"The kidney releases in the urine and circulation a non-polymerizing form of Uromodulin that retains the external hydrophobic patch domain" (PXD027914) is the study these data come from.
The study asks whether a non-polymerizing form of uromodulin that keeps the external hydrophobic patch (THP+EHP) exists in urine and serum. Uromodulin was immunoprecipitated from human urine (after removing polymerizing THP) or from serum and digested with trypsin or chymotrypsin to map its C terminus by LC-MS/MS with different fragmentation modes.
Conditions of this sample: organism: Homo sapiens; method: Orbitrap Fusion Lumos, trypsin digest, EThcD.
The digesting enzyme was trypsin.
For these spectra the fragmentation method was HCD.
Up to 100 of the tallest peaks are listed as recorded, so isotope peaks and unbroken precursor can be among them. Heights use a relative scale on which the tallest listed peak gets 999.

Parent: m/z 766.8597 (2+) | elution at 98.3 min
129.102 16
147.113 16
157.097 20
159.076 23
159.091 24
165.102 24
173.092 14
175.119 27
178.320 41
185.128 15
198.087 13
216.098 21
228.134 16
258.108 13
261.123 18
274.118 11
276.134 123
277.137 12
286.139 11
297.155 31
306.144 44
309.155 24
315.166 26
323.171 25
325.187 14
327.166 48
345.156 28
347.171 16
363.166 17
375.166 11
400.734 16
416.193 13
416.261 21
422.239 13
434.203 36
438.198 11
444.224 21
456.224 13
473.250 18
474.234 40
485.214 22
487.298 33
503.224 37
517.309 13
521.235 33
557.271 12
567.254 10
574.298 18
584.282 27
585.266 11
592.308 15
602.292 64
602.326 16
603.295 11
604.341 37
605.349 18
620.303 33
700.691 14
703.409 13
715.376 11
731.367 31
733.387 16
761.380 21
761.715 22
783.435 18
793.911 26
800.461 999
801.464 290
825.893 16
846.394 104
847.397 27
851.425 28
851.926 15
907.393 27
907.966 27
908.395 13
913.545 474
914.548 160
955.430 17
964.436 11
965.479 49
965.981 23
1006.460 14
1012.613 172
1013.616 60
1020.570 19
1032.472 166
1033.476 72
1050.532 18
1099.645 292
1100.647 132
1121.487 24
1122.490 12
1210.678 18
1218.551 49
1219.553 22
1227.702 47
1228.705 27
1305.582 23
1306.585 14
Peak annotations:
175.12,y_1 +R
416.26,y_4 +GAL
487.30,y_5 +A
602.33,y_6 +D
731.37,y_7 +E
846.39,y_8 +D
1032.47,y_9 +W
1218.55,y_10 +W
1305.58,y_11 +S
157.10,b_2 +VG
228.13,b_3 +A
315.17,b_4 +S
297.16,b_4-18
129.10,a_2
159.09,imm(W)
847.40,y_8 13C
1033.48,y_9 13C
1219.55,y_10 13C
1306.59,y_11 13C
Likeliest peptide: VGASWWDEDAGALR (0.90)
Mods: none | Matched intensity: 15% | Precursor neutral mass: 1531.705 Da
Looks chimeric with: SAFQSVIPVSTGLAR, charge 2, m/z 766.92; its peaks: b_2 159.08, b_3 306.14, b_4 434.20, y_5 517.31, b_5 521.24, y_6 604.34, b_6 620.30, y_7 703.41, b_7 733.39, y_8 800.46, y_9 913.55, y_10 1012.61, y_11 1099.65, y_12 1227.70